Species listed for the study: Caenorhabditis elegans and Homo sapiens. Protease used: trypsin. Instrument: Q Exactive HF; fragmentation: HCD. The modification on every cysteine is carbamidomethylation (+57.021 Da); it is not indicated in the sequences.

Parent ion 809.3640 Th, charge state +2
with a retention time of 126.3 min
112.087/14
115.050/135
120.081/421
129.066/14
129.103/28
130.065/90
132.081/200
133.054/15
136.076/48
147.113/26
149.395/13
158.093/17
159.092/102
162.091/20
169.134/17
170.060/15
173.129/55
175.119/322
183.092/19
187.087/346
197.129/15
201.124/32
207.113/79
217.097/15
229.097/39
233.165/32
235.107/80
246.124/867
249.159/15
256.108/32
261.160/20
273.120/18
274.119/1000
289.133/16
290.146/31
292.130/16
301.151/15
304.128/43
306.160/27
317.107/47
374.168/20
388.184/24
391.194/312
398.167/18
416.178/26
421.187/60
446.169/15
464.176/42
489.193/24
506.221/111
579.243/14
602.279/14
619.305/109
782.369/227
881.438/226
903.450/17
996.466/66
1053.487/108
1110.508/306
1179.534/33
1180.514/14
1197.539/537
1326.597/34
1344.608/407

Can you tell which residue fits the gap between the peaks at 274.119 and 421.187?
Observed difference: 147.068. Matching residue: phenylalanine (F). Residue mass: 147.068.

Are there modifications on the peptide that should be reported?
No, none.

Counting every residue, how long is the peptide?
The peptide has 14 residues.

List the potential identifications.
SWFSGGDVYLDTDR
Probability: 99%
Alternative assignments: n/a

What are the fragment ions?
[(175.119, "y1"), (290.146, "y2"), (391.194, "y3"), (506.221, "y4"), (619.305, "y5"), (782.369, "y6"), (881.438, "y7"), (996.466, "y8"), (1053.487, "y9"), (1110.508, "y10"), (1197.539, "y11"), (1344.608, "y12"), (274.119, "b2"), (421.187, "b3"), (158.093, "y1-NH3"), (273.120, "y2-NH3"), (374.168, "y3-NH3"), (489.193, "y4-NH3"), (602.279, "y5-NH3"), (1179.534, "y11-H2O"), (1180.514, "y11-NH3"), (1326.597, "y12-H2O"), (256.108, "b2-H2O"), (246.124, "a2"), (115.050, "internal-GG"), (207.113, "internal-FS-CO"), (217.097, "internal-FS-H2O"), (235.107, "internal-FS"), (292.130, "internal-FSG"), (317.107, "internal-SGGD"), (112.087, "immonium R-NH3"), (120.081, "immonium F"), (136.076, "immonium Y"), (159.092, "immonium W")]